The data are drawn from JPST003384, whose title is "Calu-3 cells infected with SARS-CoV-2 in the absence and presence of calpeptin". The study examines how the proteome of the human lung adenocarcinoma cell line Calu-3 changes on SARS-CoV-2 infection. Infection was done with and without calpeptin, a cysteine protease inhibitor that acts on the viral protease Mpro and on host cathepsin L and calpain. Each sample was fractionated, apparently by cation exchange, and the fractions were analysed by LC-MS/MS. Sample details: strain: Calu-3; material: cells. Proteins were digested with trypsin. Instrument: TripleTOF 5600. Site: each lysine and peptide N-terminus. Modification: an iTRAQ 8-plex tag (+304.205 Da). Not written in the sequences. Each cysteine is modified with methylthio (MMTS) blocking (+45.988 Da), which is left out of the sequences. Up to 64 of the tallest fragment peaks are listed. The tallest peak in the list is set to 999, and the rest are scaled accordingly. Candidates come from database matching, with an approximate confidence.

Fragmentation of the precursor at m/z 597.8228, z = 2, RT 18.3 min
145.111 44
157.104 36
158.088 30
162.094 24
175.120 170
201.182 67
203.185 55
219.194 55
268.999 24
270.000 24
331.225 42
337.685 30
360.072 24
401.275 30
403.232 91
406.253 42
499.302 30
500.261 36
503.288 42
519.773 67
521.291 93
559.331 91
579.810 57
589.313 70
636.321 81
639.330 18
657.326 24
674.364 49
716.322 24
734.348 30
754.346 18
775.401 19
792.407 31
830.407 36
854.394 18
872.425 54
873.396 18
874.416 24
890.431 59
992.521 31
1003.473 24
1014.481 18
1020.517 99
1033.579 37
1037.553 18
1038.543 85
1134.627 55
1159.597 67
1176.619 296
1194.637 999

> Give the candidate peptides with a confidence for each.
TDDRVER, probability 95%

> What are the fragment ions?
175.12: y1, 403.23: y3, 559.33: y4, 674.36: y5, 337.69: y5 2+, 406.25: b1, 521.29: b2, 636.32: b3, 792.41: b4, 1020.52: b6, 657.33: y5-NH3, 503.29: b2-H2O, 775.40: b4-NH3, 589.31: parent-NH3 2+, 1194.64: parent

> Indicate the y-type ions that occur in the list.
y1, y3, y4 and y5.

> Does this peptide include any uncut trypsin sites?
missed=1; after R4.

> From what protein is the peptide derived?
Microsomal glutathione S-transferase 1 (MGST1, P10620), residues 65 to 71.